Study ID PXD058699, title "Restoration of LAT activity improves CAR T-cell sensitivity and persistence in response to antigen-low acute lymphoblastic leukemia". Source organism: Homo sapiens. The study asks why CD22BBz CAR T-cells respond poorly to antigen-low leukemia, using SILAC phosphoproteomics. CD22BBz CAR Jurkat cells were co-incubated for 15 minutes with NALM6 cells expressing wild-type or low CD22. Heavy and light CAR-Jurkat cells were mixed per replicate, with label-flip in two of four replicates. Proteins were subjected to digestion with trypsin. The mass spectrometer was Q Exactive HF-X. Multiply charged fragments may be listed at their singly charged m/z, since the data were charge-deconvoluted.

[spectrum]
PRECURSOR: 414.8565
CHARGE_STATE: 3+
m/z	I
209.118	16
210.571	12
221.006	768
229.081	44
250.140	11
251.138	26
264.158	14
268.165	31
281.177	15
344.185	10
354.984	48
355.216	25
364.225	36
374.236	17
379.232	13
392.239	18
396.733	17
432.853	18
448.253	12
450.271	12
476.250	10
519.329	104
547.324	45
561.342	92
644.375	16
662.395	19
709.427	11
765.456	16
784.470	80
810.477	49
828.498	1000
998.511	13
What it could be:
1) QET[Phospho]VEC[Carbamidomethyl]LRK: tentative, 60%
Neutral mass: 1241.548 Da
What each peak is: 344.185 -> y5-H2O++